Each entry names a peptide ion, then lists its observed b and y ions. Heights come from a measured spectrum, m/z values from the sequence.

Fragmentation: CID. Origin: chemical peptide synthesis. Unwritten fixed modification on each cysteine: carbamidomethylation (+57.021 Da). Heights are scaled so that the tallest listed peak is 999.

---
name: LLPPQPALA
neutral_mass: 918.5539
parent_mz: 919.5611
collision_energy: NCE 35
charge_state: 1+
mzs: [830.513, 806.477, 717.429, 693.393, 646.392, 596.340, 549.340, 499.287, 421.281, 371.229, 324.228, 274.176]
intensities: [110, 3, 16, 999, 3, 13, 34, 3, 1, 7, 1, 1]
ion: ["b8", "y8", "b7", "y7", "b6", "y6", "b5", "y5", "b4", "y4", "b3", "y3"]

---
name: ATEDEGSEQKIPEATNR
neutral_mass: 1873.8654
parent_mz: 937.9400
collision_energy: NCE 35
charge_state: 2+
mzs: [1702.788, 1700.761, 1586.718, 1573.745, 1485.670, 1458.718, 1414.633, 1329.676, 1285.591, 1272.654, 1188.538, 1185.622, 1075.454, 1056.580, 947.359, 928.521, 902.421, 851.898, 819.300, 800.426, 787.376, 743.339, 729.863, 707.820, 690.258, 687.342, 665.341, 643.299, 636.831, 603.226, 593.315, 590.289, 546.204, 538.231, 464.764, 461.247, 417.162, 390.210, 302.135, 289.162]
intensities: [1, 8, 3, 3, 14, 8, 38, 41, 7, 19, 514, 30, 72, 100, 25, 110, 12, 32, 28, 179, 62, 2, 134, 3, 10, 999, 41, 18, 6, 2, 3, 15, 9, 1, 1, 119, 5, 11, 4, 2]
ion: ["y15", "b16", "b15", "y14", "b14", "y13", "b13", "y12", "b12", "y11", "b11", "y10", "b10", "y9", "b9", "y8", "y16^2", "y15^2", "b8", "y7", "y14^2", "b14^2", "y13^2", "b13^2", "b7", "y6", "y12^2", "b12^2", "y11^2", "b6", "y10^2", "y5", "b5", "b10^2", "y8^2", "y4", "b4", "y3", "b3", "y2"]

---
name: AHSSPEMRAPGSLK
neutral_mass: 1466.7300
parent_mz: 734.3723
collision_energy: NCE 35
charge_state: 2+
mzs: [1396.700, 1321.632, 1259.641, 1208.548, 1172.609, 1121.516, 1085.577, 1064.494, 988.524, 967.441, 896.404, 859.482, 740.303, 728.441, 698.854, 661.320, 630.324, 609.263, 604.777, 586.808, 572.340, 561.261, 543.292, 532.751, 501.303, 494.766, 484.224, 480.220, 448.706, 430.245, 404.250, 383.167, 347.229, 296.135, 260.197, 209.103]
intensities: [2, 100, 857, 90, 679, 43, 999, 17, 60, 530, 200, 380, 3, 95, 268, 553, 708, 152, 87, 98, 158, 34, 92, 9, 377, 4, 41, 3, 14, 19, 32, 119, 115, 163, 102, 154]
ion: ["y13", "b13", "y12", "b12", "y11", "b11", "y10", "b10", "y9", "b9", "b8", "y8", "b7", "y7", "y13^2", "b13^2", "y12^2", "b6", "b12^2", "y11^2", "y6", "b11^2", "y10^2", "b10^2", "y5", "y9^2", "b9^2", "b5", "b8^2", "y8^2", "y4", "b4", "y3", "b3", "y2", "b2"]

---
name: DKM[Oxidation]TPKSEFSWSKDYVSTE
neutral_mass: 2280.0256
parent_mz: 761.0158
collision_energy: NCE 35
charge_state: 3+
mzs: [1846.832, 1564.680, 1440.646, 1353.614, 1348.606, 1201.537, 1167.535, 1114.505, 1080.503, 1067.494, 1019.459, 1016.970, 973.454, 945.941, 933.435, 928.426, 923.919, 895.418, 846.891, 842.388, 841.394, 804.392, 784.874, 739.328, 720.827, 717.360, 713.299, 677.311, 674.806, 601.272, 598.272, 589.265, 584.271, 557.756, 540.755, 492.212, 467.221, 435.209, 391.165, 359.184, 336.140, 295.136, 249.108, 244.129]
intensities: [1, 1, 5, 8, 4, 22, 19, 49, 11, 317, 69, 488, 999, 35, 18, 92, 120, 27, 8, 76, 19, 10, 18, 8, 24, 29, 24, 91, 11, 7, 20, 11, 21, 8, 16, 33, 7, 7, 7, 1, 58, 2, 48, 8]
ion: ["b15", "y13", "b12", "b11", "y11", "y10", "b10", "y9", "b9", "b18^2", "y17^2", "b17^2", "b16^2", "y16^2", "b8", "y8", "b15^2", "y15^2", "y14^2", "b14^2", "y7", "b7", "b13^2", "y12^2", "b12^2", "b6", "y6", "b11^2", "y11^2", "y10^2", "y5", "b5", "b10^2", "y9^2", "b9^2", "b4", "b8^2", "y4", "b3", "b6^2", "y3", "b5^2", "y2", "b2"]

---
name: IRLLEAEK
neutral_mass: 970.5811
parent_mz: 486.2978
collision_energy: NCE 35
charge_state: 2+
mzs: [858.504, 825.483, 702.403, 696.440, 625.403, 589.319, 496.361, 476.235, 429.756, 413.245, 383.277, 347.193, 313.205, 276.155, 270.192, 248.684, 147.113]
intensities: [4, 999, 142, 370, 666, 35, 84, 70, 19, 9, 21, 390, 3, 46, 58, 2, 83]
ion: ["y7", "b7", "y6", "b6", "b5", "y5", "b4", "y4", "y7^2", "b7^2", "b3", "y3", "b5^2", "y2", "b2", "b4^2", "y1"]

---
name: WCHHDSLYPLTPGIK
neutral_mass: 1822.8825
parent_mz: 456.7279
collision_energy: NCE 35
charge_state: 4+
mzs: [1099.441, 936.378, 839.396, 823.294, 819.409, 782.854, 754.343, 739.394, 725.456, 705.817, 655.293, 628.403, 621.235, 602.335, 598.751, 559.933, 550.224, 546.608, 544.821, 522.238, 515.319, 503.231, 501.305, 484.176, 470.880, 468.693, 444.763, 437.198, 414.271, 412.151, 399.503, 368.635, 367.152, 363.231, 347.117, 317.218, 311.121, 275.103, 260.197, 258.163, 246.092, 242.592, 207.750, 207.639, 159.113, 147.113]
intensities: [10, 12, 1, 2, 3, 8, 4, 6, 49, 397, 999, 124, 16, 22, 454, 52, 872, 23, 87, 39, 517, 16, 7, 30, 859, 225, 120, 304, 808, 45, 468, 62, 30, 180, 32, 47, 39, 21, 24, 77, 3, 7, 266, 266, 25, 22]
ion: ["b8", "b7", "b14^2", "b6", "y14^2", "b13^2", "b12^2", "y13^2", "y7", "b11^2", "b10^2", "y6", "b4", "y11^2", "b9^2", "b14^3", "b8^2", "y14^3", "y10^2", "b13^3", "y5", "b12^3", "y9^2", "b3", "b11^3", "b7^2", "y8^2", "b10^3", "y4", "b6^2", "b9^3", "b5^2", "b8^3", "y7^2", "b2", "y3", "b4^2", "b6^3", "y2", "y5^2", "b5^3", "b3^2", "b4^3", "y4^2", "y3^2", "y1"]